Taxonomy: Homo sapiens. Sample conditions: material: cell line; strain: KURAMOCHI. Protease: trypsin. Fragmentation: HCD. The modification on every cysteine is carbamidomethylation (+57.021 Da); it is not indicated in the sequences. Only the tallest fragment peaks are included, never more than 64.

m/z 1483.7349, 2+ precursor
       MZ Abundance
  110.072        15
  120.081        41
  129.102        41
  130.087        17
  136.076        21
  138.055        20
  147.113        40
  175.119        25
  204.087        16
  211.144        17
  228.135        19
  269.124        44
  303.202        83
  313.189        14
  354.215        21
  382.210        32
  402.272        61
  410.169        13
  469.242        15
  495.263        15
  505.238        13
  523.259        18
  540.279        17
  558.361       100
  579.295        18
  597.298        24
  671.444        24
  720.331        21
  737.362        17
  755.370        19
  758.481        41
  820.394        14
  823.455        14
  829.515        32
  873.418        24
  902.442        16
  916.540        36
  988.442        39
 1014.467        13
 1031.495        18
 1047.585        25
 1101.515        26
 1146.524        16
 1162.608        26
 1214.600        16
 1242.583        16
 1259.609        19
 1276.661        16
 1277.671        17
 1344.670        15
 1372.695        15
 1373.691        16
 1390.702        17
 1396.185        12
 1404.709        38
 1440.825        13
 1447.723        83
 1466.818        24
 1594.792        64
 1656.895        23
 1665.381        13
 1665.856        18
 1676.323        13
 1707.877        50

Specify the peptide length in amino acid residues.
29 residues long.

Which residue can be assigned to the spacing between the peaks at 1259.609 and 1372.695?
Difference 113.086, in line with leucine or isoleucine (L/I) (residue mass 113.084).

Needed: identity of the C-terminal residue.
K, lysine.

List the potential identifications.
ASPGNLSQFEDILFGNNDMSASIGVVGVK
Estimated probability: 99%

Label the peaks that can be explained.
120.081 -> Imm-F, 129.102 -> y1-H2O, 130.087 -> y1-NH3, 147.113 -> y1, 228.135 -> a3, 269.124 -> int(PGN), 303.202 -> y3, 313.189 -> int(GVVG), 382.210 -> int(PGNL), 402.272 -> y4, 410.169 -> b5-NH3, 469.242 -> int(PGNLS), 523.259 -> b6-NH3, 540.279 -> b6, 558.361 -> y6, 597.298 -> int(PGNLSQ), 671.444 -> y7, 737.362 -> b8-H2O, 755.370 -> b8, 758.481 -> y8, 829.515 -> y9, 902.442 -> b9, 916.540 -> y10, 1014.467 -> b10-NH3, 1031.495 -> b10, 1047.585 -> y11, 1146.524 -> b11, 1162.608 -> y12, 1242.583 -> b12-NH3, 1259.609 -> b12, 1276.661 -> y13, 1277.671 -> y13 isotope, 1372.695 -> b13, 1373.691 -> y14-NH3, 1390.702 -> y14, 1396.185 -> y27-NH3^2, 1404.709 -> y27^2, 1447.723 -> y15, 1594.792 -> y16, 1707.877 -> y17

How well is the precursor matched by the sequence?
We calculate m/z 1483.7318, so the error is +2.1 ppm.

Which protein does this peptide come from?
DNA mismatch repair protein Msh2 (MSH2, P43246), residues 123 to 151.